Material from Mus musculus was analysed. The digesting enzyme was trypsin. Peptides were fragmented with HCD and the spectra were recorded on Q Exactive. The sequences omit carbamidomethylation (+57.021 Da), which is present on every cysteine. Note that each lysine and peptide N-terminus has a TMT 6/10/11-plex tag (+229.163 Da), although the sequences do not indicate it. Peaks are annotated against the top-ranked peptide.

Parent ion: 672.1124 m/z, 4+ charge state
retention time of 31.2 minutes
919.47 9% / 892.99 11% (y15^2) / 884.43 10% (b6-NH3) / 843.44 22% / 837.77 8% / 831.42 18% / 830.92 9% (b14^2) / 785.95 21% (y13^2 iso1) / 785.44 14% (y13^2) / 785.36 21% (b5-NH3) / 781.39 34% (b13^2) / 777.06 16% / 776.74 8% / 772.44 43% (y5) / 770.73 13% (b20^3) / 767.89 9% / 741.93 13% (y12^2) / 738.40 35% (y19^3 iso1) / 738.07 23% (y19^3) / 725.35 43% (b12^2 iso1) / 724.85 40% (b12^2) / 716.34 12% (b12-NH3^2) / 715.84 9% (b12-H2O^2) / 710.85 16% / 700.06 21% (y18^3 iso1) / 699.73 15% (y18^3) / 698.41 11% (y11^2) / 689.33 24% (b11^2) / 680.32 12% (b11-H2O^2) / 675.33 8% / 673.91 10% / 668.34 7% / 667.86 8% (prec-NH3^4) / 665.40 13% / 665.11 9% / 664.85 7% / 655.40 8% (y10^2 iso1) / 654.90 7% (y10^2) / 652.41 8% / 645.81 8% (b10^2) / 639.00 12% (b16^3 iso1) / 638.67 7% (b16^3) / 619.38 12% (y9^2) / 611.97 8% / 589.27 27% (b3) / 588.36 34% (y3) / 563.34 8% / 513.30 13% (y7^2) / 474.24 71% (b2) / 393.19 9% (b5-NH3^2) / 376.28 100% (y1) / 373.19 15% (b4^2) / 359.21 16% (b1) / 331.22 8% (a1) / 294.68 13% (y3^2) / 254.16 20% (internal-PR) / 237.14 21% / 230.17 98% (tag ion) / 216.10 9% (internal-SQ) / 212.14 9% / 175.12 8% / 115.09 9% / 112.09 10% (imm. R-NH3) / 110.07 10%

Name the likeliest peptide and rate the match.
EDDRGVSQSSSALVPRPSPN[+0.9840]K - very strong, 98%